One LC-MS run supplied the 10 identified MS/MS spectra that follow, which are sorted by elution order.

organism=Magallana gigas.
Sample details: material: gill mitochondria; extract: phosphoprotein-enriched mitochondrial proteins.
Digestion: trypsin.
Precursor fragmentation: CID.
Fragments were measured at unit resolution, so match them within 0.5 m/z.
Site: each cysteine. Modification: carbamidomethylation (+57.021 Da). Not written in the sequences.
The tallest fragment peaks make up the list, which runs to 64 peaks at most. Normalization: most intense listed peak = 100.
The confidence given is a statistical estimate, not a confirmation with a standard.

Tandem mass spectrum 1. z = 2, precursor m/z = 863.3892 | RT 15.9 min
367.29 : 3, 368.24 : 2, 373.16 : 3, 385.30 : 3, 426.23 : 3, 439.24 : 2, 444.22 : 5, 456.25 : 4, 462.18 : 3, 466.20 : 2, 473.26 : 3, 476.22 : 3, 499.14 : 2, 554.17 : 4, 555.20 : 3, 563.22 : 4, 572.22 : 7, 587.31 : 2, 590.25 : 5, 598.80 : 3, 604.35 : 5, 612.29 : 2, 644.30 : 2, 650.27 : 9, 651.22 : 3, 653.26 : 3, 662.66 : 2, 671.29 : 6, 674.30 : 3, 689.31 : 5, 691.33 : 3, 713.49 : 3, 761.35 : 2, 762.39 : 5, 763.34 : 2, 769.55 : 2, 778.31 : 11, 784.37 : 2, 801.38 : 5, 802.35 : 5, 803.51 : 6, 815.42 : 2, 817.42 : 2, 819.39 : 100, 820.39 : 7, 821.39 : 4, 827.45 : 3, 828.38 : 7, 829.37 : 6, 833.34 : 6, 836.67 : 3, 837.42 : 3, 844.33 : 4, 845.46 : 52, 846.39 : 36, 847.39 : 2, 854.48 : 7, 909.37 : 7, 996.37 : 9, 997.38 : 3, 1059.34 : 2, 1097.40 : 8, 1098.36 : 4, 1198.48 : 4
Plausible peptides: {"VAENNTTSMQSSGNTGK": "90%"}
Molecular formula: C66H112N22O30S
Bonds covered: 8 of 16
Observed mass: 1724.764 Da
Explained peaks: 476.22 = y5; 563.22 = y6; 612.29 = b6-NH3; 650.27 = y7; 651.22 = y7 isotope; 761.35 = y8-NH3; 778.31 = y8; 817.42 = b8; 909.37 = y9; 996.37 = y10; 997.38 = y10 isotope; 1059.34 = b10-NH3; 1097.40 = y11; 1098.36 = y11 isotope; 1198.48 = y12

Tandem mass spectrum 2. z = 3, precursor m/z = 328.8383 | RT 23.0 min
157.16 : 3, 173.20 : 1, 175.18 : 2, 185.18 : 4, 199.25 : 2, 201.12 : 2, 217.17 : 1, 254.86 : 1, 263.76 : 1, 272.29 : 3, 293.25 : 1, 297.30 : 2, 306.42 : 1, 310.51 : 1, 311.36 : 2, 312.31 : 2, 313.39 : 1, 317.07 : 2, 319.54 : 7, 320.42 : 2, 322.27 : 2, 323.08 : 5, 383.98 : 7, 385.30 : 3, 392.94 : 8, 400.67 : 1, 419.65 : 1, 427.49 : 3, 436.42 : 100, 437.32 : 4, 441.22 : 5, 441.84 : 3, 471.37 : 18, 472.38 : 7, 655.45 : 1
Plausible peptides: {"ISEEELHK": "99%"}
Molecular formula: C42H69N11O16
Bonds covered: 3 of 7
Protein: EF-hand domain-containing protein (A0A8W8JP50)
Observed mass: 983.493 Da
Explained peaks: 199.25 = y3++; 201.12 = b2; 392.94 = y6++; 436.42 = y7++; 441.22 = b4-H2O

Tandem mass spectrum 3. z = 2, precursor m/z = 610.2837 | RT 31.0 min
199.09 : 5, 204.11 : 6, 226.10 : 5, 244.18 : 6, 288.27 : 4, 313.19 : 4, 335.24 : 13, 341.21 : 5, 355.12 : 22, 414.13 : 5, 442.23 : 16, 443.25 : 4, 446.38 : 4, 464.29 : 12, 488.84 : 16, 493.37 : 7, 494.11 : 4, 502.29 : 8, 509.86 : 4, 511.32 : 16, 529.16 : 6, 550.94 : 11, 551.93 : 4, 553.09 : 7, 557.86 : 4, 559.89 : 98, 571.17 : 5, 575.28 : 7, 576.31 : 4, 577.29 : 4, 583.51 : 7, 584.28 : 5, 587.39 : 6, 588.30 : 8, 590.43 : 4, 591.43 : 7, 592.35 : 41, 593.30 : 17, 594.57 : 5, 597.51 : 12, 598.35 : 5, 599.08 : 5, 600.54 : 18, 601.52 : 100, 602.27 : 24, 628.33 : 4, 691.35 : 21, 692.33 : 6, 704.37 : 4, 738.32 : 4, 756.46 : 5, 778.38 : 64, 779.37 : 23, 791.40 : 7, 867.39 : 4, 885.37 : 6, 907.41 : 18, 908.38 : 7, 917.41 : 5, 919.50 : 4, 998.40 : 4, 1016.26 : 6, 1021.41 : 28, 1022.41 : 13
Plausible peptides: {"TPNESVQEMGK": "99%"}
Molecular formula: C49H82N14O20S
Bonds covered: 9 of 10
Observed mass: 1218.553 Da
Explained peaks: 199.09 = b2; 204.11 = y2; 313.19 = b3; 335.24 = y3; 414.13 = a4; 442.23 = b4; 443.25 = b4 isotope; 464.29 = y4; 511.32 = y9++ or b5-H2O; 529.16 = b5; 550.94 = y10-H2O++; 559.89 = y10++; 575.28 = y5-NH3; 592.35 = y5; 593.30 = y5 isotope; 601.52 = prec-H2O++; 602.27 = prec-NH3++; 628.33 = b6; 691.35 = y6; 692.33 = y6 isotope; 738.32 = b7-H2O; 756.46 = b7; 778.38 = y7; 779.37 = y7 isotope; 867.39 = b8-H2O; 885.37 = b8; 907.41 = y8; 908.38 = y8 isotope; 998.40 = b9-H2O; 1021.41 = y9; 1022.41 = y9 isotope

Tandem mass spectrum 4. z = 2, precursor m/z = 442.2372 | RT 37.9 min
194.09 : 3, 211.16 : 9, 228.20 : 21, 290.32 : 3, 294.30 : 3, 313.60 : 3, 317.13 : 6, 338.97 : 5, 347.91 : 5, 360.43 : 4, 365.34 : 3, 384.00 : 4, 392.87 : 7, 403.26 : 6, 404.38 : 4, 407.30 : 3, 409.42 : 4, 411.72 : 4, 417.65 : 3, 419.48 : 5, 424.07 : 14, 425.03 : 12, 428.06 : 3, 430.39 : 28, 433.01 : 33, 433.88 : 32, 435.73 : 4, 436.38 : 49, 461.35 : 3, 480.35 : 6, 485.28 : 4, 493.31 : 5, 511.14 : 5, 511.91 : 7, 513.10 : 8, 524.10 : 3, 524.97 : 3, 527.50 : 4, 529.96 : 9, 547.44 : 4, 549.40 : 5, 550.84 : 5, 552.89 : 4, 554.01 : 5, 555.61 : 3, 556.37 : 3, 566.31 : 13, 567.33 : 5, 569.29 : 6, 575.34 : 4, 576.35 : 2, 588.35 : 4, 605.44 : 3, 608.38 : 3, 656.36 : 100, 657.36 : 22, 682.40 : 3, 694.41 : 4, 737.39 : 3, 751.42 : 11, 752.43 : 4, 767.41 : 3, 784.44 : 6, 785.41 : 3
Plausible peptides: {"VQYQAFK": "98%"}
Molecular formula: C42H62N10O11
Bonds covered: 6 of 6
Observed mass: 882.460 Da
Explained peaks: 211.16 = b2-NH3; 228.20 = b2; 294.30 = y2; 365.34 = y3; 433.01 = prec-H2O++; 493.31 = y4; 656.36 = y5; 657.36 = y5 isotope; 737.39 = b6; 767.41 = y6-NH3; 784.44 = y6; 785.41 = y6 isotope

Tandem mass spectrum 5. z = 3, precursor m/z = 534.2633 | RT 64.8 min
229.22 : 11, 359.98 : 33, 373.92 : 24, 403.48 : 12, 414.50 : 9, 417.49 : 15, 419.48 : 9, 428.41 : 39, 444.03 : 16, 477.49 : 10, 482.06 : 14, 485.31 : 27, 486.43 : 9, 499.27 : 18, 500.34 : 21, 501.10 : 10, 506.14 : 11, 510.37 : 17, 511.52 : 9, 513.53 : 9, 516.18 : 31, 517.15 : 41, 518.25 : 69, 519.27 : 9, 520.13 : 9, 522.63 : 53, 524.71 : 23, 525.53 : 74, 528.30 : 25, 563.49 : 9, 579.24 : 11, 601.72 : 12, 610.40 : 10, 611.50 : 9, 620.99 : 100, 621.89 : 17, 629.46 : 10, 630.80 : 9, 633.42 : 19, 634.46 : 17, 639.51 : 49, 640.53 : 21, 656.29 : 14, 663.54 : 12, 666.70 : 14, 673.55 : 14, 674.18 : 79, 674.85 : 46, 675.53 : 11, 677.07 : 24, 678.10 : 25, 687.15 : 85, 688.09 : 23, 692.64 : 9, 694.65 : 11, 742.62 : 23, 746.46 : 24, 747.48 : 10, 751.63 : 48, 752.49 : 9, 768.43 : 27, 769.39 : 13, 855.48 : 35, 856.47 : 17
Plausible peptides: {"VEKFEISEEEYAK": "99%"}
Molecular formula: C72H109N15O26
Bonds covered: 8 of 12
Observed mass: 1599.768 Da
Explained peaks: 229.22 = b2; 373.92 = b6++; 417.49 = b7++; 428.41 = y7++; 482.06 = b8++; 510.37 = y4; 633.42 = b5; 639.51 = y5; 640.53 = y5 isotope; 687.15 = y11++; 692.64 = b11++; 746.46 = b6; 747.48 = b6 isotope; 751.63 = y12++; 768.43 = y6; 769.39 = y6 isotope; 855.48 = y7; 856.47 = y7 isotope

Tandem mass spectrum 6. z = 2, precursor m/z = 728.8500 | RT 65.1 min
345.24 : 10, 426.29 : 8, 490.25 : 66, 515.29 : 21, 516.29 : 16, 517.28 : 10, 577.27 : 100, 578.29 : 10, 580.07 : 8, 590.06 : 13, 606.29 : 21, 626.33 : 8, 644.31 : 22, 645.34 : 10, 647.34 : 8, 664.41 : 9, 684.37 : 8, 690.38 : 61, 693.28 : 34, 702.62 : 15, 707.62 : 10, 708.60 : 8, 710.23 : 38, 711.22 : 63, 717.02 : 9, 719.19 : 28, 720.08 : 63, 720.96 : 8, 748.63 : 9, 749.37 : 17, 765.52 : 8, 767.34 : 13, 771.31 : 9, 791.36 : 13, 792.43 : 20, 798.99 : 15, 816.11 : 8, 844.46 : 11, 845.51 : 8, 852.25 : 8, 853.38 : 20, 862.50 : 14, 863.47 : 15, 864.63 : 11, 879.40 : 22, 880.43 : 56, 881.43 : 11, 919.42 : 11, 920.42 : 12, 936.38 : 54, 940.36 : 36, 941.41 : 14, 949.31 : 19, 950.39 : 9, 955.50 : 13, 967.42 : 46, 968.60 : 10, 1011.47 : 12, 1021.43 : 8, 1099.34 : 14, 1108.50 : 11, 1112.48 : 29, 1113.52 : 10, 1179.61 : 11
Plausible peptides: {"NMVTASYISPAM[Oxidation]R": "99%"}
Molecular formula: C61H101N17O20S2
Bonds covered: 8 of 12
Observed mass: 1455.685 Da
Explained peaks: 345.24 = b3; 490.25 = y4; 517.28 = b5; 577.27 = y5; 578.29 = y5 isotope; 606.29 = y11++; 690.38 = y6; 720.08 = prec-H2O++; 749.37 = b7-H2O; 767.34 = b7; 853.38 = y7; 863.47 = b8-NH3; 880.43 = b8; 881.43 = b8 isotope; 940.36 = y8; 941.41 = y8 isotope; 967.42 = b9; 968.60 = b9 isotope; 1011.47 = y9; 1112.48 = y10; 1113.52 = y10 isotope

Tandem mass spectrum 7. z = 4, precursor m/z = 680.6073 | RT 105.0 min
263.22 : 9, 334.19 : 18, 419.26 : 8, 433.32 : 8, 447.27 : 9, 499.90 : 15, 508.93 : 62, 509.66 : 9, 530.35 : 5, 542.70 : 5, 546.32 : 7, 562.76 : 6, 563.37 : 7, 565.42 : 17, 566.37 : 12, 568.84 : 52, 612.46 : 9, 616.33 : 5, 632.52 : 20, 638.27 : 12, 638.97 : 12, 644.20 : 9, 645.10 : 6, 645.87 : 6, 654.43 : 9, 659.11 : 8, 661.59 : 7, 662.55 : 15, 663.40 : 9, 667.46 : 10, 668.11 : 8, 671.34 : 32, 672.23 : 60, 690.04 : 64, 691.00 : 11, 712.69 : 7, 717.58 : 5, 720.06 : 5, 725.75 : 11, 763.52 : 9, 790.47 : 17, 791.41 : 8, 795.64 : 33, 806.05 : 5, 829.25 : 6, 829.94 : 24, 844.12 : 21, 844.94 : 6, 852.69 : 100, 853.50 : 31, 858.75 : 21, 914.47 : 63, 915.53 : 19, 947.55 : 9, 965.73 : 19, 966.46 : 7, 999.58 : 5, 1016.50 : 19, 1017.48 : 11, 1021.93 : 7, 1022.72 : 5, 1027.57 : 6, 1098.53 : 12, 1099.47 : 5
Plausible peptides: {"REPPKVDLSQLDPNNPELMLQASK": "99%"}
Molecular formula: C117H195N33O39S
Bonds covered: 9 of 23
Observed mass: 2718.400 Da
Explained peaks: 433.32 = y4; 508.93 = y9++; 546.32 = y5; 568.84 = b15+++; 632.52 = b11++; 644.20 = b17+++; 662.55 = y12-H2O++; 671.34 = y12++; 690.04 = b12++; 725.75 = b19+++; 790.47 = y7; 791.41 = y7 isotope; 795.64 = b14++; 852.69 = b15++; 858.75 = b23+++; 965.73 = b17++; 999.58 = y9-NH3; 1016.50 = y9; 1017.48 = y9 isotope; 1021.93 = b18++

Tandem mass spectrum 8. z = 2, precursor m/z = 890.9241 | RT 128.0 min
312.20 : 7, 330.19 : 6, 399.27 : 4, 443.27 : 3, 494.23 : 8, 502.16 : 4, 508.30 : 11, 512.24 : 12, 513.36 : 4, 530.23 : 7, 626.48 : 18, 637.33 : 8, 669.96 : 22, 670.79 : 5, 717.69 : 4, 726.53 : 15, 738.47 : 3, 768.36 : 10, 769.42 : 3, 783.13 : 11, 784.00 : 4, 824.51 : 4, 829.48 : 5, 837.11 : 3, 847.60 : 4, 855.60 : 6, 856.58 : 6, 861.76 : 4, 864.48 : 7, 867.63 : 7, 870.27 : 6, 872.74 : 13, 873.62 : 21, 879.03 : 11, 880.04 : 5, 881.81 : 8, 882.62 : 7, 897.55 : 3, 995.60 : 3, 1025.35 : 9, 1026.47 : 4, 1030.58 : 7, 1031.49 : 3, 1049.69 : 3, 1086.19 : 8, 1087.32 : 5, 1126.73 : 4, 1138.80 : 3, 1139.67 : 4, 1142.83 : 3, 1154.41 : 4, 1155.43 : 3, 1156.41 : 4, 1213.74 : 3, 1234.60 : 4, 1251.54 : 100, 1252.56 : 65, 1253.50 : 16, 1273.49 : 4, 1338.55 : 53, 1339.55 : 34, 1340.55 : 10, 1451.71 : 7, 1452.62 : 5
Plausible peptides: {"ESILSPEQEMESFVR": "99%"}
Molecular formula: C76H121N19O28S
Bonds covered: 9 of 14
Protein: Testis-expressed sequence 2 protein (CGI_10025607, K1RZX4)
Observed mass: 1779.834 Da
Explained peaks: 312.20 = b3-H2O; 330.19 = b3; 443.27 = b4; 508.30 = y4; 512.24 = b5-H2O; 530.23 = b5; 626.48 = y10++; 637.33 = y5; 669.96 = y11++; 726.53 = y12++; 738.47 = b7-H2O; 768.36 = y6; 769.42 = y6 isotope; 783.13 = y13++; 1025.35 = y8; 1026.47 = y8 isotope; 1154.41 = y9; 1155.43 = y9 isotope; 1234.60 = y10-NH3; 1251.54 = y10; 1252.56 = y10 isotope; 1273.49 = b11; 1338.55 = y11; 1339.55 = y11 isotope; 1451.71 = y12; 1452.62 = y12 isotope

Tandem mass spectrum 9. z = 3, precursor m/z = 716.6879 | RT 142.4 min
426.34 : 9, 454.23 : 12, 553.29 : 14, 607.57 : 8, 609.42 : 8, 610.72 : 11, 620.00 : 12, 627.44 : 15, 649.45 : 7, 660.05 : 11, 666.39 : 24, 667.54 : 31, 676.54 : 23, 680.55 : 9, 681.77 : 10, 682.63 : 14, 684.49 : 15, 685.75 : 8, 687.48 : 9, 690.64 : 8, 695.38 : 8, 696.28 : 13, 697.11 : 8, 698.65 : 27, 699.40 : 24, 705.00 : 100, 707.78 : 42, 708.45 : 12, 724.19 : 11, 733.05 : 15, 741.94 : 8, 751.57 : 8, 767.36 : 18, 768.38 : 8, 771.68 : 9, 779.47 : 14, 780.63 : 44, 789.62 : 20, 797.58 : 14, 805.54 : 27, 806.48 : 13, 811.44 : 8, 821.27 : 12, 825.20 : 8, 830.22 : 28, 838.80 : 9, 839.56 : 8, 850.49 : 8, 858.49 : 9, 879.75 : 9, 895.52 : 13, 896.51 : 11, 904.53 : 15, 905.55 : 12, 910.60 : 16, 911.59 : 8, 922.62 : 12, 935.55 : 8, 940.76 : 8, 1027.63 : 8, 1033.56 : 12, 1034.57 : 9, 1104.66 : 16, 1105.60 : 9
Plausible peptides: {"ENEVVLLIDEVQTGCGSTGK": "90%"}
Molecular formula: C89H150N24O35S
Bonds covered: 10 of 19
Observed mass: 2147.042 Da
Explained peaks: 609.42 = y6; 620.00 = y12++; 627.44 = b11++; 649.45 = y7-NH3; 666.39 = y7; 667.54 = y13-H2O++ or b6-NH3; 676.54 = y13++; 682.63 = b12-H2O++; 684.49 = b6; 733.05 = y14++ or b13-H2O++; 741.94 = b13++; 767.36 = y8; 768.38 = y8 isotope; 780.63 = y15-H2O++ or b7-NH3; 789.62 = y15++; 797.58 = b7; 850.49 = b15++; 895.52 = y9; 910.60 = b8; 911.59 = b8 isotope; 922.62 = b17++

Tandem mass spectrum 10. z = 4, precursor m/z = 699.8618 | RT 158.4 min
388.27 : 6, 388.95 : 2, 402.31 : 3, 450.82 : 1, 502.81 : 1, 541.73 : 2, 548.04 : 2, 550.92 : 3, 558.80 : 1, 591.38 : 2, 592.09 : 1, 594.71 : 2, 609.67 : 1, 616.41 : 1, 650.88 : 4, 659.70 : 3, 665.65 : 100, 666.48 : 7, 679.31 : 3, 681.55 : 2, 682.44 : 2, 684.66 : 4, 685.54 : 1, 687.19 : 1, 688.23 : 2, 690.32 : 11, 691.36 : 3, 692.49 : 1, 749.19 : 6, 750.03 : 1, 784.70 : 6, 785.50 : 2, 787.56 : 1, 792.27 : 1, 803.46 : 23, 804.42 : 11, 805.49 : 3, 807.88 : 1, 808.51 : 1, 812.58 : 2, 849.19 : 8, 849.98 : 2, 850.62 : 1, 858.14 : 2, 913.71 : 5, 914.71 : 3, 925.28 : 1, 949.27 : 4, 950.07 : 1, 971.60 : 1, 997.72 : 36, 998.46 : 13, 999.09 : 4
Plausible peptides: {"YHEFIIPAEEAEWVGLTITEALHK": "90%"}
Molecular formula: C131H194N30O38
Bonds covered: 9 of 23
Observed mass: 2795.418 Da
Explained peaks: 550.92 = b9++; 591.38 = y11++; 650.88 = b11++; 665.65 = y18+++; 684.66 = y12++; 690.32 = b5; 691.36 = b5 isotope; 749.19 = y13++; 784.70 = y14++; 803.46 = b6; 804.42 = b6 isotope; 849.19 = y15++ or b14-H2O++; 913.71 = y16++; 949.27 = y17++; 997.72 = y18++